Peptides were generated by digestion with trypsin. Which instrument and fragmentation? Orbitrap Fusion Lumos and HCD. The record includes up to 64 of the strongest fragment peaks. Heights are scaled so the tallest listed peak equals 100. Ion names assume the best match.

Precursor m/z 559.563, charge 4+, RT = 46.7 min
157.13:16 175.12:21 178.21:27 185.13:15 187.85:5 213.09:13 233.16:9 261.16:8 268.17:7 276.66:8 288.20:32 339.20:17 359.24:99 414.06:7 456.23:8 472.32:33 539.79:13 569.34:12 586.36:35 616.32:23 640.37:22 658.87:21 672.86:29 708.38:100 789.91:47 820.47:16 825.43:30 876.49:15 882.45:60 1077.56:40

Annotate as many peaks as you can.
708.38	b13²⁺
359.24	y3
882.45	b16²⁺
789.91	b14²⁺
1077.56	b9
586.36	y5
472.32	y4
288.20	y2
825.43	b15²⁺
672.86	b12²⁺
616.32	b11²⁺
640.37	y6-NH3
175.12	y1
339.20	internal PGLA
157.13	a2
820.47	y7
185.13	b2
569.34	y5-NH3
268.17	internal PGL

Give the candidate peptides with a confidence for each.
LAEELDRLHPGLAYANLAIR [0.99]

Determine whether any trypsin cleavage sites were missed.
Cleavage was missed after R7, for a total of 1.

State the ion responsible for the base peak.
At m/z 708.38 the ion is b13²⁺, which denotes the first 13 residues (LAEELDRLHPGLA), charge 2+.